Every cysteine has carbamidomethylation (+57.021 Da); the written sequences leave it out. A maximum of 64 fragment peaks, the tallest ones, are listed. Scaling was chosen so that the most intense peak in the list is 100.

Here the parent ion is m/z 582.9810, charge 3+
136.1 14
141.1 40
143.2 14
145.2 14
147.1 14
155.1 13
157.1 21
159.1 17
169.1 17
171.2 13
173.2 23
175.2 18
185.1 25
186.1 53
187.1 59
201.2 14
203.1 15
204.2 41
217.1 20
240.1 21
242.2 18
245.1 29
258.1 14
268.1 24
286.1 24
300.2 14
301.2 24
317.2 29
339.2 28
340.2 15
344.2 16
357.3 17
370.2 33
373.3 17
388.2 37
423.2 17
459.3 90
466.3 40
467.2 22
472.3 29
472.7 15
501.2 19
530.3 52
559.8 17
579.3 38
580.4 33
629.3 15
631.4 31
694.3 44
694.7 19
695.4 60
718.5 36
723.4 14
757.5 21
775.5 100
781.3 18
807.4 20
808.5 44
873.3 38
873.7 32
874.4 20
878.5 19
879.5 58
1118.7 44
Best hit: GGADSLKPFVGSTAAALGK (confidence 99%)
Modifications: none
Calculated mass: 1745.9312 Da
Intensity explained: 40%
Backbone bonds with an ion: 12 of 18
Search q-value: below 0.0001
Species: Prymnesium parvum
Neutral mass: 1745.921 Da
Order not fixed by the main ion series: G1-A3, S5-L6, P8-V10
Peak identities:
147.1  y1
186.1  b3
187.1  y2-NH3
204.2  y2
300.2  y3-NH3
301.2  b4
317.2  y3
370.2  b5-H2O
388.2  b5 or y4
459.3  y5
501.2  b6
530.3  y6
559.8  y12(2+)
629.3  b7
631.4  y7
718.5  y8
757.5  y9-H2O
775.5  y9
1118.7  y12

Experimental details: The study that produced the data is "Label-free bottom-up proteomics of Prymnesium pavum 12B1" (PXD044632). organism=Prymnesium parvum. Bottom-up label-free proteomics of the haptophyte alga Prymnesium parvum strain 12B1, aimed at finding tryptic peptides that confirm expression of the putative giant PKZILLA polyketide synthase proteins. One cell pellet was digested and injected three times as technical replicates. Recorded for this sample: strain: 12B1; material: lyophilized cell pellet; extract: tryptic peptides (urea/SDS lysate). Protease: trypsin. Spectra were acquired by HCD fragmentation; the instrument was Orbitrap Fusion. Fragment m/z values are accurate only to about 0.5.